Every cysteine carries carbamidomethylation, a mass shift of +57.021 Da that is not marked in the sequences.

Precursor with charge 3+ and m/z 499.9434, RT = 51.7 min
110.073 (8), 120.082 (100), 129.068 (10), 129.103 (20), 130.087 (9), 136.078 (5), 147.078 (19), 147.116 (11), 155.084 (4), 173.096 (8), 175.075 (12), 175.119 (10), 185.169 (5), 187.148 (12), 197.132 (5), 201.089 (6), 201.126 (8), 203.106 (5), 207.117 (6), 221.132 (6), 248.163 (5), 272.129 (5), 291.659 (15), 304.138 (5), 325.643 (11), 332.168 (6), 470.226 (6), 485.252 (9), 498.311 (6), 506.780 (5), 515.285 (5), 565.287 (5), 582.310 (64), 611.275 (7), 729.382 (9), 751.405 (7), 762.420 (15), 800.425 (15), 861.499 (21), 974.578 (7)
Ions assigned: 147.116 = y1 +K; 248.163 = y2 +T; 498.311 = y4 +HL; 762.420 = y6 +TY; 861.499 = y7 +V; 974.578 = y8 +I; 175.075 = b2 +SS; 129.103 = y1-H2O; 130.087 = y1-NH3; 304.138 = b3-H2O; 147.078 = a2; 201.126 = internal VT; 203.106 = internal TT; 110.073 = immonium H; 120.082 = immonium F; 136.078 = immonium Y
What it could be: {"SSFTTIVTYHLTK": 0.99}
Modified residues: none | Molecular formula: C69H108N16O21 | Calculated mass: 1496.7875 Da | Precursor error: +13.9 ppm | Share of listed intensity explained: 51% | Bond coverage: 7 of 12 | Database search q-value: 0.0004 | Protein match: Dolichyl-diphosphooligosaccharide--protein glycosyltransferase subunit STT3A (STT3A, P46977) | Residues: 124-136 | Species: Homo sapiens | Precursor neutral mass: 1496.808 Da | Specificity: one end was not made by the enzyme | Residues the ladder does not order: F3-T5, T8-Y9, H10-L11

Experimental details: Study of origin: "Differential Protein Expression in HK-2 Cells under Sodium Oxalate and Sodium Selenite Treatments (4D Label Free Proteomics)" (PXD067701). The analysed material came from Homo sapiens. Conditions of this sample: strain: HK-2; material: cells; treatment: sodium oxalate. The proteins had been digested by trypsin. MS2 spectra: HCD, acquired on Q Exactive.